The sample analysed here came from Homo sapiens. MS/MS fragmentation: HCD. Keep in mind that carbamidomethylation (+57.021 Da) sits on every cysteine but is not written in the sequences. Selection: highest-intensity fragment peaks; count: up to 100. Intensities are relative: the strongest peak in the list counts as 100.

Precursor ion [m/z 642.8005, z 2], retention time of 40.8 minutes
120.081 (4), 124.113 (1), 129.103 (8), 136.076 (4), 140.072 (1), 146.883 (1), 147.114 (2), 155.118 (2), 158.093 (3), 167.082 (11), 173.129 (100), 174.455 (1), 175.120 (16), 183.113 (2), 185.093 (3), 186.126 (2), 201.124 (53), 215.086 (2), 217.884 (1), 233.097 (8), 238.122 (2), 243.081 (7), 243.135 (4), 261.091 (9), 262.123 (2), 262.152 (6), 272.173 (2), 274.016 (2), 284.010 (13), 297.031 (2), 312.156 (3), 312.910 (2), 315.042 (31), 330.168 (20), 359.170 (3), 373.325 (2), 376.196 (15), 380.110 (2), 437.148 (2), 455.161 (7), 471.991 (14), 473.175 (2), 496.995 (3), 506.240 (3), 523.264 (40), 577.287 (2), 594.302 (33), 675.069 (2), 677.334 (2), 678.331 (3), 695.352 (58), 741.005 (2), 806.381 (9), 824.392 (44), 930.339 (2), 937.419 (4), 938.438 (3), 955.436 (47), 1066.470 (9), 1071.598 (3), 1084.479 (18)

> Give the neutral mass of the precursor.
1283.586 Da, which is the difference m/z − 1.00728 multiplied by 2.

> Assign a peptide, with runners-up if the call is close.
SLEMETAFNSR
Probability correct: 0.99

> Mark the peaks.
175.120 -> y1, 262.152 -> y2, 376.196 -> y3, 523.264 -> y4, 594.302 -> y5, 695.352 -> y6, 824.392 -> y7, 955.436 -> y8, 1084.479 -> y9, 201.124 -> b2, 330.168 -> b3, 158.093 -> y1-NH3, 359.170 -> y3-NH3, 506.240 -> y4-NH3, 677.334 -> y6-H2O, 806.381 -> y7-H2O, 937.419 -> y8-H2O, 1066.470 -> y9-H2O, 183.113 -> b2-H2O, 312.156 -> b3-H2O, 173.129 -> a2, 233.097 -> int EM-CO, 243.081 -> int EM-H2O, 243.135 -> int LE, 261.091 -> int EM, 120.081 -> imm(F)